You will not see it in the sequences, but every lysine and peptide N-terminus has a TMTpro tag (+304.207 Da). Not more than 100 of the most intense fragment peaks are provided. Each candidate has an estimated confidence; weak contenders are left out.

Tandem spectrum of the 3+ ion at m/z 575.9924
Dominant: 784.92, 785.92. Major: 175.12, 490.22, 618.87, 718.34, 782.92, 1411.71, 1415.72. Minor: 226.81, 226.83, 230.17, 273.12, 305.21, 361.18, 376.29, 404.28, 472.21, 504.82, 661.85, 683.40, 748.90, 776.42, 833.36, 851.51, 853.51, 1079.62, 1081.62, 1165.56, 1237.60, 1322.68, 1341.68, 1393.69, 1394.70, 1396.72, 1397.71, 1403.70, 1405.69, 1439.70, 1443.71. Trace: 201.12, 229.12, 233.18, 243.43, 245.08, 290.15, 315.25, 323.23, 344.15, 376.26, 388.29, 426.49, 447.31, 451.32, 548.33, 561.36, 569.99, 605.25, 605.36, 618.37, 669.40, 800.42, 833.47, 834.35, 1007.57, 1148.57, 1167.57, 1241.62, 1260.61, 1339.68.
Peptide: VGKDLDEADR
Conf.: confident
Calculated mass: 1724.9554 Da
Share of listed intensity explained: 35%
Protein's organism: Bdellovibrio bacteriovorus
Measured neutral mass: 1724.955 Da
Peak annotations: 175.12: y1; 273.12: y2-NH3; 290.15: y2; 305.21: cleaved tag; 344.15: y3-NH3; 361.18: y3; 376.29: a1; 404.28: b1; 447.31: b3++; 472.21: y4-H2O; 490.22: y4; 504.82: b4++; 561.36: b5++; 569.99: parent-H2O+++; 605.25: y5; 618.87: b6++; 661.85: y9++; 683.40: b7++; 718.34: y6; 776.42: b9++; 833.36: y7; 1322.68: y9

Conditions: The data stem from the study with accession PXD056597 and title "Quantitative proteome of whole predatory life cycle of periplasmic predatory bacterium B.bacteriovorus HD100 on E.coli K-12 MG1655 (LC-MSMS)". Sample source (organism): Bdellovibrio bacteriovorus HD100. The sample: strain: HD100 and K-12 MG1655; material: cell pellet; genotype: wild type; medium: Ca/HEPES buffer. Enzyme: trypsin. The peptides were measured on Orbitrap Fusion Lumos.